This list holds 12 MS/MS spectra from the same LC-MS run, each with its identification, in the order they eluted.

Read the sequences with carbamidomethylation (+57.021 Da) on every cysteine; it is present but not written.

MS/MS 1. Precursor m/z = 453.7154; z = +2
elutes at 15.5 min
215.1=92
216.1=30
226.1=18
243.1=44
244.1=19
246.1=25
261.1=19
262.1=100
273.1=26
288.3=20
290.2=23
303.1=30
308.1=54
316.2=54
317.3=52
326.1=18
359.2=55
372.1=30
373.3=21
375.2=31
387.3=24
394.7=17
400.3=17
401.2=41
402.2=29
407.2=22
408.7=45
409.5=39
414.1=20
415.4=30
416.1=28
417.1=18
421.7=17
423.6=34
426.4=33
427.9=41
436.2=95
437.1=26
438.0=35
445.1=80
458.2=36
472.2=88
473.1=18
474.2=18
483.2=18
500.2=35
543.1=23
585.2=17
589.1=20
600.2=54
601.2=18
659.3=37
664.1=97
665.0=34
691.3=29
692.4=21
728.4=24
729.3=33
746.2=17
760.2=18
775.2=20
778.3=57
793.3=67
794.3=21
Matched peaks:
262.1	y2 +DK
359.2	y3 +P
793.3	y7
243.1	b2 +IE
401.2	b4 +GT
760.2	b7 +M[+15.9949]PD
215.1	a2
794.3	y7 M+1
Leading candidate: IEGTM[+15.9949]PDK
Confidence in the match: near certain
Error: -0.2 ppm
Intensity explained: 19%
Bond coverage: 6 of 7
Protein's organism: Bacillus subtilis
Measured neutral mass: 905.416 Da

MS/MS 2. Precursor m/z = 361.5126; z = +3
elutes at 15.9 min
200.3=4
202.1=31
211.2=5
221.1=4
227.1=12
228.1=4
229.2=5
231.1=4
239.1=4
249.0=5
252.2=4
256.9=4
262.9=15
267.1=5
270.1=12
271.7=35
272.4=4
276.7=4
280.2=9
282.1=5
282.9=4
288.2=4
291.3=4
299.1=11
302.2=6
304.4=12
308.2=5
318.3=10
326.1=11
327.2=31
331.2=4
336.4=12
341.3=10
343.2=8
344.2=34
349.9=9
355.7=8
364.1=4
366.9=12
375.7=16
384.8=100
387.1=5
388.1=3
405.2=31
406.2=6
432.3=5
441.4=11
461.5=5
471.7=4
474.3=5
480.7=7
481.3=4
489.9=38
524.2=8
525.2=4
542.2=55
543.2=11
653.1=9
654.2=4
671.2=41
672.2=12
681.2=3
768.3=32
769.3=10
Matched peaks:
405.2	y3 +TER
542.2	y4 +H
271.7	y4^2+
671.2	y5 +E
336.4	y5^2+
768.3	y6 +P
384.8	y6^2+
441.4	y7^2+ +L
202.1	b2 +SN
387.1	y3-H2O
375.7	y6-H2O^2+
355.7	parent-H2O^3+
406.2	y3 M+1
543.2	y4 M+1
672.2	y5 M+1
769.3	y6 M+1
Leading candidate: SNLPEHTER
Confidence in the match: near certain
Error: +0.7 ppm
Intensity explained: 52%
Bond coverage: 5 of 8
Protein's organism: Bacillus subtilis
Measured neutral mass: 1081.516 Da

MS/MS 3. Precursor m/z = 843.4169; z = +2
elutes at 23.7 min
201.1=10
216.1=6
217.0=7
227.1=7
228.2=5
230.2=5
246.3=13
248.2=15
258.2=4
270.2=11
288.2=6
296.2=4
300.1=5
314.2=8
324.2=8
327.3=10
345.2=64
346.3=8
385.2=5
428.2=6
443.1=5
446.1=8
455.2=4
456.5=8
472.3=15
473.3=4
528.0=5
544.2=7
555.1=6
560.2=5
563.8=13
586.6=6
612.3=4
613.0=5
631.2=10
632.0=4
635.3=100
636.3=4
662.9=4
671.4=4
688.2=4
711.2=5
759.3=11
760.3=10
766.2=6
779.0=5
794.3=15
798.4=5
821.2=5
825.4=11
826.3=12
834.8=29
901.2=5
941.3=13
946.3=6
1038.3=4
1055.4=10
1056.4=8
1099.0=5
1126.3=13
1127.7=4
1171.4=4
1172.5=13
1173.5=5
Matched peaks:
248.2	y2 +TK
345.2	y3 +P
446.1	y4 +T
560.2	y5 +N
443.1	b4
544.2	b5 +T
794.3	b7 +SY
941.3	b8 +F
1126.3	b10 +NA
563.8	b10^2+
230.2	y2-H2O
428.2	y4-H2O
631.2	y6 or b6
1055.4	y9 or b9
Leading candidate: RASQTSYFNANTPTK
Confidence in the match: near certain
Error: +1.4 ppm
Intensity explained: 30%
Bond coverage: 8 of 14
Protein's organism: Bacillus subtilis
Measured neutral mass: 1684.819 Da

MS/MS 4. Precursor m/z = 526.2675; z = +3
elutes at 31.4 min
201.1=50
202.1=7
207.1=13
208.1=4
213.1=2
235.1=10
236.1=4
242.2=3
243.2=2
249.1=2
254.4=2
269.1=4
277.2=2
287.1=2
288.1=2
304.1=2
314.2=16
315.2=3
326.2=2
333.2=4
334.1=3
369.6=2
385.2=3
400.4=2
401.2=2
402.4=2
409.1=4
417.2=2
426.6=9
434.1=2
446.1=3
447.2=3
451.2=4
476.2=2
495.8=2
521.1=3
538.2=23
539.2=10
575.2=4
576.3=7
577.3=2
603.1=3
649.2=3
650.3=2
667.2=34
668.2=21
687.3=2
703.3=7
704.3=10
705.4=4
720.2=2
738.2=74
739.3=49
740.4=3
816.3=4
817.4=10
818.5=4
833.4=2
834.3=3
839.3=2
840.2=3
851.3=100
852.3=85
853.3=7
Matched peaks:
738.2	b6
235.1	b2-NH3
Leading candidate: HNFHDSTLDHLLK
Confidence in the match: very likely
Error: +0.8 ppm
Intensity explained: 13%
Bond coverage: 1 of 12
Protein's organism: Bacillus subtilis
Measured neutral mass: 1575.781 Da

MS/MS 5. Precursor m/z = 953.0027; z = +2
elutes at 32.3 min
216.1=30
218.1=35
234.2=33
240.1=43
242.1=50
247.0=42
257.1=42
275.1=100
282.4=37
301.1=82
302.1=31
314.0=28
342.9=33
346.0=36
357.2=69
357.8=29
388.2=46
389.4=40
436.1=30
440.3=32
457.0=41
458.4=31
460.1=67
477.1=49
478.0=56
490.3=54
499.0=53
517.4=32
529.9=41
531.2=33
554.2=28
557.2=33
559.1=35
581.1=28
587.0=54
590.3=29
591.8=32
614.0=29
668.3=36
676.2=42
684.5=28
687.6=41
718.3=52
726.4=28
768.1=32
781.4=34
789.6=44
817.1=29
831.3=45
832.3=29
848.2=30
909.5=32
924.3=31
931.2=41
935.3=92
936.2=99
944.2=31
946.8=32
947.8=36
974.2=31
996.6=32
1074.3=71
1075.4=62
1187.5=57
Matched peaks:
275.1	y2 +KK
388.2	y3 +L
1074.3	y9
1187.5	y10 +I
242.1	b2 +KI
357.2	b3 +D
718.3	b6 +MVM
831.3	b7 +I
257.1	y2-H2O
944.2	parent-H2O^2+
832.3	b7 M+1
Leading candidate: KIDMVMINNNNTELKK
Confidence in the match: near certain
Error: +2.6 ppm
Intensity explained: 22%
Bond coverage: 6 of 15
Protein's organism: Bacillus subtilis
Measured neutral mass: 1903.991 Da

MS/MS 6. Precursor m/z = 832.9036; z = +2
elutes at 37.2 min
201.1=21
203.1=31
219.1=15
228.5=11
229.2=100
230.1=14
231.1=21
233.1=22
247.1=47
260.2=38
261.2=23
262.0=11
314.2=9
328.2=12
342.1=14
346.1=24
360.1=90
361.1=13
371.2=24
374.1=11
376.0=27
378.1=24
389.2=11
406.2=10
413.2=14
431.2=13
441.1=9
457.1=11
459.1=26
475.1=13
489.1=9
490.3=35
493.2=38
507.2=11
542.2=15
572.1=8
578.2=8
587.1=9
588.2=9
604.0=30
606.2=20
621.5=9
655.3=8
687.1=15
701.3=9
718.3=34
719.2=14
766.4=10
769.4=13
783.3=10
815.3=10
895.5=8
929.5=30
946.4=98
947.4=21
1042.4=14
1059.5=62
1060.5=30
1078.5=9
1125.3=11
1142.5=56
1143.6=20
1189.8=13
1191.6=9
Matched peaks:
260.2	y2 +LK
389.2	y3 +E
490.3	y4 +T
718.3	y6 +NN
946.4	y8 +NN
1059.5	y9 +I
604.0	y10^2+ +M[+15.9949]
229.2	b2 +ID
360.1	b3 +M
459.1	b4 +V
606.2	b5 +M[+15.9949]
371.2	y3-H2O
342.1	b3-H2O
441.1	b4-H2O
201.1	a2
431.2	a4
578.2	a5
701.3	b6-H2O or y6-NH3
815.3	b7-H2O or y7-NH3
361.1	b3 M+1
1060.5	y9 M+1
Leading candidate: IDMVM[+15.9949]INNNNTELK
Confidence in the match: near certain
Error: +1.0 ppm
Intensity explained: 49%
Bond coverage: 9 of 13
Protein's organism: Bacillus subtilis
Measured neutral mass: 1663.793 Da

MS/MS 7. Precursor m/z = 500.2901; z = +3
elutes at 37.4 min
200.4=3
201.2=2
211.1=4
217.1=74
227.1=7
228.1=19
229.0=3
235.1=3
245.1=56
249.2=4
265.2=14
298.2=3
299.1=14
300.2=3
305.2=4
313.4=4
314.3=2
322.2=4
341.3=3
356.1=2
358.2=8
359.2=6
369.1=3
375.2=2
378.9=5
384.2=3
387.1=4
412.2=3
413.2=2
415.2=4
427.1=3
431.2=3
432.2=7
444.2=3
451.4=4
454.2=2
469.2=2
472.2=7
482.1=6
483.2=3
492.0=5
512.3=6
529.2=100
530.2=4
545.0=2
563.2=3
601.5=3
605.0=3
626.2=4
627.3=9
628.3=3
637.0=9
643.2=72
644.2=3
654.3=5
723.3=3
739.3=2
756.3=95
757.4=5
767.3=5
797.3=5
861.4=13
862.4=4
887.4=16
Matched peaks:
627.3	y5
861.4	y7 +PH
637.0	y11^2+
227.1	b2 +LI
298.2	b3 +A
628.3	y5 M+1
862.4	y7 M+1
Leading candidate: LIAINIPHPHVM[+15.9949]K
Confidence in the match: very likely
Error: -0.3 ppm
Intensity explained: 7%
Bond coverage: 4 of 12
Protein's organism: Bacillus subtilis
Measured neutral mass: 1497.848 Da

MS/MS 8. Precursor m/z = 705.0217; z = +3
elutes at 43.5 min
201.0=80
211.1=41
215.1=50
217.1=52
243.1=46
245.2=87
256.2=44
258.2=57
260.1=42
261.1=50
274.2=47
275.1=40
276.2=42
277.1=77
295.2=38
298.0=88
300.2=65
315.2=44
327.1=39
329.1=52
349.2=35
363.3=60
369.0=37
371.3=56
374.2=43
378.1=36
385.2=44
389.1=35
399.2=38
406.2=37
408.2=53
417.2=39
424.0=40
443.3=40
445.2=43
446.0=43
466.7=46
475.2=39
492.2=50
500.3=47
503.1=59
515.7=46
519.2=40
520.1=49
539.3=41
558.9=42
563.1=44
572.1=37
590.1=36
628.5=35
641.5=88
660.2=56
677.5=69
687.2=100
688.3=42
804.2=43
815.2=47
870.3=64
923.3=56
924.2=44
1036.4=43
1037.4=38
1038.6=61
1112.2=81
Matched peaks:
276.2	y2 +EK
389.1	y3 +I
503.1	y4 +N
923.3	y7 +EQY
1036.4	y8 +I
201.0	b2 +SL
815.2	b9
408.2	b9^2+
539.3	b11^2+ +YV
660.2	b13^2+ +IE
Leading candidate: SLVTDGANGYVIEQYNIEK
Confidence in the match: very likely
Error: +2.7 ppm
Intensity explained: 16%
Bond coverage: 8 of 18
Protein's organism: Bacillus subtilis
Measured neutral mass: 2112.043 Da

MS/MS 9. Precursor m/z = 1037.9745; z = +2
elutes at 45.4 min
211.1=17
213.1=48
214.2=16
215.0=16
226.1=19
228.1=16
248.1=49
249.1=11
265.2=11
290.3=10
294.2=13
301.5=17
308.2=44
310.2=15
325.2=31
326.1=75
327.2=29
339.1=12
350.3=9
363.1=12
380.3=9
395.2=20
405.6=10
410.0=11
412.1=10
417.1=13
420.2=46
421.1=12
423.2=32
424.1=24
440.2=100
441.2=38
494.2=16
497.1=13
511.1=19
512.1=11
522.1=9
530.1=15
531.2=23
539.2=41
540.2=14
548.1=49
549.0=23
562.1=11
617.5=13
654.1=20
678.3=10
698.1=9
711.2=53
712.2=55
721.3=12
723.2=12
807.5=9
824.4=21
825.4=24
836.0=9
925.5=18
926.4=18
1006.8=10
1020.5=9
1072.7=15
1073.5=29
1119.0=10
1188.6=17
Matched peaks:
248.1	y2 +TK
363.1	y3 +D
420.2	y4 +G
548.1	y5 +Q
711.2	y6 +Y
824.4	y7 +L
925.5	y8 +T
1072.7	y9 +F
213.1	b2 +DP
326.1	b3 +L
440.2	b4 +N
539.2	b5 +V
654.1	b6 +D
530.1	y5-H2O
531.2	y5-NH3
308.2	b3-H2O
423.2	b4-NH3
522.1	b5-NH3
723.2	b7-H2O
412.1	a4
511.1	a5
421.1	y4 M+1
441.2	b4 M+1
540.2	b5 M+1
549.0	y5 M+1
Leading candidate: DPLNVDSM[+15.9949]DFTLYQGDTK
Confidence in the match: very likely
Error: +6.9 ppm
Intensity explained: 57%
Bond coverage: 13 of 17
Protein's organism: Bacillus subtilis
Measured neutral mass: 2073.934 Da

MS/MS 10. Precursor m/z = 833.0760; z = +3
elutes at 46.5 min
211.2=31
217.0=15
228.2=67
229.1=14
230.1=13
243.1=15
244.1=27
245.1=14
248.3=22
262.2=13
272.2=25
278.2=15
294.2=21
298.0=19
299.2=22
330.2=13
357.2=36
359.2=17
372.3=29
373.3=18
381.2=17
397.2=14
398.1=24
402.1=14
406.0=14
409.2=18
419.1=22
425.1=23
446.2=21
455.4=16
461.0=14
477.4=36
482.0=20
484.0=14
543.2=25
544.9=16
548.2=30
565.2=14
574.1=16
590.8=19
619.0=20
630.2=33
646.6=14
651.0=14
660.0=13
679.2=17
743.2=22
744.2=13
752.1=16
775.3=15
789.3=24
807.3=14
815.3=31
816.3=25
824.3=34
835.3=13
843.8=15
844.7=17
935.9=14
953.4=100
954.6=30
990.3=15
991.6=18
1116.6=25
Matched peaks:
406.0	y3 +MQK
543.2	y4 +H
272.2	y4^2+
630.2	y5 +S
743.2	y6 +L
372.3	y6^2+
953.4	y8 +PI
477.4	y8^2+
1116.6	y9 +Y
228.2	b2 +LN
357.2	b3 +E
775.3	b7
211.2	b2-NH3
744.2	y6 M+1
954.6	y8 M+1
Leading candidate: LNEDFGVQTDVYYPILSHMQK
Confidence in the match: near certain
Error: +2.7 ppm
Intensity explained: 36%
Bond coverage: 9 of 20
Protein's organism: Bacillus subtilis
Measured neutral mass: 2496.206 Da

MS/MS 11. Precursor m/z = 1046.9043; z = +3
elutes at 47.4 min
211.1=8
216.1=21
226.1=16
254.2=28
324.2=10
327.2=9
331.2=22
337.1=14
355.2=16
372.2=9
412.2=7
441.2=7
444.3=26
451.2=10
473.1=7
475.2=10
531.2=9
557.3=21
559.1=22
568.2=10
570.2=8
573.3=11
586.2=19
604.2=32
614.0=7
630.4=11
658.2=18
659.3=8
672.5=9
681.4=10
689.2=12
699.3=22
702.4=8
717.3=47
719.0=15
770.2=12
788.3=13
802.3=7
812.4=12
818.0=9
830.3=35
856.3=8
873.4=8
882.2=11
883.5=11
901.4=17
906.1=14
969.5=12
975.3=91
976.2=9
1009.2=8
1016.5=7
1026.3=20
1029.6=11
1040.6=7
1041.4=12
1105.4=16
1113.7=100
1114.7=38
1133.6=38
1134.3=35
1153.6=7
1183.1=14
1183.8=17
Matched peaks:
630.4	y5
830.3	y7 +AE
1016.5	y9 +GE
1113.7	y10 +P
557.3	y10^2+
614.0	y11^2+ +L
719.0	y13^2+ +PL
818.0	y15^2+ +PT
882.2	y16^2+ +K
1026.3	y20^2+
1105.4	y22^2+ +SA
1133.6	y23^2+ +G
1183.1	y24^2+ +V
975.3	y30^3+
1009.2	y31^3+ +T
216.1	b2 +NT
570.2	b6
873.4	b9 +GFV
689.2	b16^2+
451.2	b5-H2O
856.3	b9-NH3
441.2	a5
1114.7	y10 M+1
Leading candidate: NTPGVTGFVGSAGSGSKPTPLLPGEAETILKR
Confidence in the match: very likely
Error: +6.0 ppm
Intensity explained: 46%
Bond coverage: 15 of 31
Protein's organism: Bacillus subtilis
Measured neutral mass: 3137.691 Da

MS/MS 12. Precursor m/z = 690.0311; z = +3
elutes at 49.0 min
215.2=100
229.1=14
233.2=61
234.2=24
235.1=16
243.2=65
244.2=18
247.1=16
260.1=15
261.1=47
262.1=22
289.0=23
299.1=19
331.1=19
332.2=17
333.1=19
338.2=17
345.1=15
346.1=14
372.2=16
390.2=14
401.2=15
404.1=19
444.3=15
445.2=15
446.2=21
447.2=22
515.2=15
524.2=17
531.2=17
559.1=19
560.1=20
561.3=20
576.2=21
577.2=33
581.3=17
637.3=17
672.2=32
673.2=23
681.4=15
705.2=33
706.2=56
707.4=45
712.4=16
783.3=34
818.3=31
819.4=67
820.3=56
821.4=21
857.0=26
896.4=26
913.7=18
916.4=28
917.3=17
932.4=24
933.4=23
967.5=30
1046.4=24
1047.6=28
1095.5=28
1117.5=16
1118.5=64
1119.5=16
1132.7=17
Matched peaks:
260.1	y2 +LK
331.1	y3 +A
444.3	y4 +L
581.3	y5 +H
783.3	y7 +SD
896.4	y8 +L
967.5	y9 +A
1095.5	y10 +Q
712.4	y13^2+ +QTV
857.0	y15^2+ +EC
913.7	y16^2+ +L
338.2	b3-H2O
215.2	a2
243.2	b2 or b4^2+
Leading candidate: EILECQTVQALSDHLALK
Confidence in the match: near certain
Error: +2.1 ppm
Intensity explained: 25%
Bond coverage: 11 of 17
Protein's organism: Bacillus subtilis
Measured neutral mass: 2067.071 Da

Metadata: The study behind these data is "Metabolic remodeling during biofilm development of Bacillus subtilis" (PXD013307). The sample under study is from Bacillus subtilis subsp. subtilis NCIB 3610 = ATCC 6051 = DSM 10. Recorded for this sample: strain: NCIB 3610; material: pellicle biofilm cells; time: 32 h. The digest was prepared with trypsin. Fragmentation | HCD. The fragment scans are low resolution (about ±0.5 m/z).